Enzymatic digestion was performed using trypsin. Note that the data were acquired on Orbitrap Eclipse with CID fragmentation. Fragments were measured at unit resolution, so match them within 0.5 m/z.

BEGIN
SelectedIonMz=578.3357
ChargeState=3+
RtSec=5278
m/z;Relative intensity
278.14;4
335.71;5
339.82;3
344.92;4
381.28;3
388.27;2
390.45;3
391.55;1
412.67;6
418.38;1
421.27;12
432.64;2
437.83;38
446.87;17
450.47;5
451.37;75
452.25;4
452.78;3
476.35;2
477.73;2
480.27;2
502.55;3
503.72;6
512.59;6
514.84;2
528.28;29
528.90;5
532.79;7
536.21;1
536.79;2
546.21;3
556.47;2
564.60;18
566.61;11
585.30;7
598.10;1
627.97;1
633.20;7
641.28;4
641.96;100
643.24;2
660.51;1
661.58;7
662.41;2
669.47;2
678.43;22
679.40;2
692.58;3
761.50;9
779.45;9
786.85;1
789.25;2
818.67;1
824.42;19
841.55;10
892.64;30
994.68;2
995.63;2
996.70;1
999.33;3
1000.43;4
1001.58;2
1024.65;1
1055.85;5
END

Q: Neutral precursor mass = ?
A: In daltons, 1731.985, from (m/z − 1.00728) × 3.

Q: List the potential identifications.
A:
  (tmtpro)-NIC(cam)SIYNLK(tmtpro) [99%]

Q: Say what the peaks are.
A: 339.82 = y3^2; 390.45 = b4^2; 421.27 = y4^2; 437.83 = b5-18^2; 446.87 = b5^2; 451.37 = y1; 452.25 = y1 M+1; 528.28 = b6^2; 564.60 = y2; 641.96 = b8^2; 661.58 = y3-17; 662.41 = y3-17 M+1; 678.43 = y3; 679.40 = y3 M+1; 692.58 = b3; 761.50 = b4-18; 779.45 = b4; 841.55 = y4; 892.64 = b5